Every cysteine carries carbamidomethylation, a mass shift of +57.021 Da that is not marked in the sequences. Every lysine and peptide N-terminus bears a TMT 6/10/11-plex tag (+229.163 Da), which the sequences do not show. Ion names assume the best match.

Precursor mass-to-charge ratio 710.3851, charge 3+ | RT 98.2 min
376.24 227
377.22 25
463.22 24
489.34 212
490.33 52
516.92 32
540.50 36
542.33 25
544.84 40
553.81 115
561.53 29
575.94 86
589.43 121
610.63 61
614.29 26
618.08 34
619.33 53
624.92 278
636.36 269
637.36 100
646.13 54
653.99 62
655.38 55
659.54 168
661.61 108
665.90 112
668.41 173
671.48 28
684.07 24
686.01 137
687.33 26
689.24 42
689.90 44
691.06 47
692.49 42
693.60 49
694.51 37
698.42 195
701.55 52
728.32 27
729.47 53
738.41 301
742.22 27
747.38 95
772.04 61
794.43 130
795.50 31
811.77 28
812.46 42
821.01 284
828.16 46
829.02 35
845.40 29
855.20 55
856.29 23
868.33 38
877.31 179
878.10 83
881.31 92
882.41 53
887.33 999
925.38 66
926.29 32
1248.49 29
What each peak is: 376.24 (y1 +K) | 489.34 (y2 +L) | 636.36 (y3 +F) | 794.43 (y5 +SA) | 553.81 (y9 2+) | 542.33 (b3 +ALQ) | 655.38 (b4 +L) | 589.43 (b9 2+) | 1248.49 (b10 +A) | 624.92 (b10 2+) | 668.41 (b11 2+ +S) | 747.38 (b13 2+ +SA) | 821.01 (b14 2+ +F) | 877.31 (b15 2+ +L) | 925.38 (b7-H3PO4) | 575.94 (b10-H3PO4 2+) | 659.54 (b11-H2O 2+) | 698.42 (b13-H3PO4 2+) | 772.04 (b14-H3PO4 2+) | 377.22 (y1 iso1) | 490.33 (y2 iso1) | 795.50 (y5 iso1) | 926.29 (b7-H3PO4 iso1)
Peptide matches:
- ALQLSNS(+79.97)PGASSAFLK - 0.98
Mods: phosphorylation on S7 | Elemental formula: C86[13C]8H156N21[15N]2O30P | Share of listed intensity explained: 47% | Bond coverage: 9 of 15 | Organism: Homo sapiens | Measured neutral mass: 2128.133 Da | Residues whose order the peaks leave open: A1-Q3, S5-S7, P8-G9, S12-A13

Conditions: The biological source of the sample is Homo sapiens. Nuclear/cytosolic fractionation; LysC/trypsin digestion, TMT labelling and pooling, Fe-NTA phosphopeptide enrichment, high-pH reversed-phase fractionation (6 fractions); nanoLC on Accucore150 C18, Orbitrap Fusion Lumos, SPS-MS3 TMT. Sample conditions: strain: HEK293T; material: cells; extract: phosphopeptide enrichment (Fe-NTA); fraction: 1. Digest: trypsin. Data were collected with CID fragmentation on Orbitrap Fusion Lumos. Fragments were measured at unit resolution, so match them within 0.5 m/z.